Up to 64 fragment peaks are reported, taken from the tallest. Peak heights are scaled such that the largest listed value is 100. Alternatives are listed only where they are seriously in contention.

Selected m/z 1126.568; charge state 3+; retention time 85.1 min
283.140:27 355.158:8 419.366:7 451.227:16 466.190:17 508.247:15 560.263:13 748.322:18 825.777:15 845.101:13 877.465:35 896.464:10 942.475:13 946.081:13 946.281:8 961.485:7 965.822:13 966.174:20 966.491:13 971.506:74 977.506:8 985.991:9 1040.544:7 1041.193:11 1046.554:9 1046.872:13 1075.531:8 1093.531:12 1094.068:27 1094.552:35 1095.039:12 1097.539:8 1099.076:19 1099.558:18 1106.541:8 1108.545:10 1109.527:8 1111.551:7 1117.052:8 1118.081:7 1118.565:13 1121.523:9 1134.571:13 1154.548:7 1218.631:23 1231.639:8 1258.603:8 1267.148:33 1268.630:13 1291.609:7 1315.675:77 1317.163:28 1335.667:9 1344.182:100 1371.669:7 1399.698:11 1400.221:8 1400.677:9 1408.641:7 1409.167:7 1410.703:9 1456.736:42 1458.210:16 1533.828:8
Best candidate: [Gln->pyro-Glu]-QEPQPQGPPPAAGAVASYDYLVIGGGSGGLASARR (confidence 60%)
Observed mass: 3376.682 Da
Assignments: [(1533.828, "y16"), (1099.076, "y23^2"), (1134.571, "y24^2"), (1218.631, "y26^2"), (1267.148, "y27^2"), (1315.675, "y28^2"), (1344.182, "y29^2"), (1456.736, "y31^2"), (466.190, "b4"), (748.322, "b7"), (971.506, "y11-17"), (1335.667, "y29-17^2"), (1399.698, "y30-17^2"), (1291.609, "b14-18"), (355.158, "internal-EPQ"), (451.227, "internal-PQPQ"), (508.247, "internal-PQPQG")]

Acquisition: Origin (species): Homo sapiens. The sample: strain: HEK293; material: cell lysate; extract: GFP-Trap affinity pull-down. The proteins had been digested by trypsin. The peptide ions were fragmented by HCD; the mass spectrometer was Q Exactive HF-X.